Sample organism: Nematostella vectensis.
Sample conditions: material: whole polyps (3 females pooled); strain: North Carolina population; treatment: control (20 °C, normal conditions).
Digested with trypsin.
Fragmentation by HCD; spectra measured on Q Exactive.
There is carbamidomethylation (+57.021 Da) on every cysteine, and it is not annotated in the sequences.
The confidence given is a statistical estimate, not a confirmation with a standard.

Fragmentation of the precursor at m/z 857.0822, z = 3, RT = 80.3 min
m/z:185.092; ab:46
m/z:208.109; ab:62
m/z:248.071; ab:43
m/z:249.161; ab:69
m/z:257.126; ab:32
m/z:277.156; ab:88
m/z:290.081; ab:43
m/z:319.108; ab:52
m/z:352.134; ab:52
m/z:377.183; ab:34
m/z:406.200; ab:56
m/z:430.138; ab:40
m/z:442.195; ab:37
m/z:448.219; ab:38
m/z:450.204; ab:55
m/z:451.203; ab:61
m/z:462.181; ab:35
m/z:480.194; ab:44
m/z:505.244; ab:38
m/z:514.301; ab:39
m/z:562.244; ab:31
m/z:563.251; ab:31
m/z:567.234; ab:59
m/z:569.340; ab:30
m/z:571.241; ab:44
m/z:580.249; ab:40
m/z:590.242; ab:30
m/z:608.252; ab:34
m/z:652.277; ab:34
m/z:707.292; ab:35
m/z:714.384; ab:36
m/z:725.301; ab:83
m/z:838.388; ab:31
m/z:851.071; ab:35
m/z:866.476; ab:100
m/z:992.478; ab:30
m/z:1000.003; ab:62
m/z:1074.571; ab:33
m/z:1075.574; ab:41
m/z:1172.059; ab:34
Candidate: SPAGEEPVVNGDGEHLDPEAPISPR (uncertain)
Identified fragments: 569.340: y(5), 866.476: y(8), 1000.003: y(19)(2+), 185.092: b(2), 442.195: b(5), 571.241: b(6), 851.071: prec-H2O(3+)